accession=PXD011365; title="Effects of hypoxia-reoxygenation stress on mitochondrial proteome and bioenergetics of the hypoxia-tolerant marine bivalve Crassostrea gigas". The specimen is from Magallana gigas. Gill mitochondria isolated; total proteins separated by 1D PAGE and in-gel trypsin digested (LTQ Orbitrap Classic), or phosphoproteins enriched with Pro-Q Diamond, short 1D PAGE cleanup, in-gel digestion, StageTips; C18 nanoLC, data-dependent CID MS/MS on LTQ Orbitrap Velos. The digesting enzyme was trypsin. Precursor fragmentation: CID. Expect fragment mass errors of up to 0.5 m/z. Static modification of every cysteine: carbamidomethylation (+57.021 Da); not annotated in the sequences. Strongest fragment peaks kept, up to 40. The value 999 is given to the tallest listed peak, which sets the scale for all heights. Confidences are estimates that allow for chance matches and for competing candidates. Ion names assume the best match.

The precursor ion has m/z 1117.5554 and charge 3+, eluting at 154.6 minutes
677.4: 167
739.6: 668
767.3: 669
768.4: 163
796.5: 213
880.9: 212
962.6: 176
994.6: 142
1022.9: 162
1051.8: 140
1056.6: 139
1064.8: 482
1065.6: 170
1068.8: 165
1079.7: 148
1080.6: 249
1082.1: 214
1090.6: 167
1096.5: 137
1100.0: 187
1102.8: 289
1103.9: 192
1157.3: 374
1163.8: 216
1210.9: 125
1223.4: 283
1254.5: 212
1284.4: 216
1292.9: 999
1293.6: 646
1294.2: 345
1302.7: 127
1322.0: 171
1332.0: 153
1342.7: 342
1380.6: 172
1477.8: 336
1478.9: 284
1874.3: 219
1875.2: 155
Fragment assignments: 962.6 y8, 1380.6 y12, 1477.8 y13, 739.6 y13++, 1064.8 y19++, 1292.9 y23++, 1342.7 y24++, 767.3 b6, 1223.4 b10, 880.9 b15++, 1302.7 b11-H2O, 768.4 b6 13C, 1478.9 y13 13C
Peptide: DYIFEVPETEPVNNIIPFASIQAQDFPTR
Match probability: 60%
Runners-up: -
Measured neutral mass: 3349.644 Da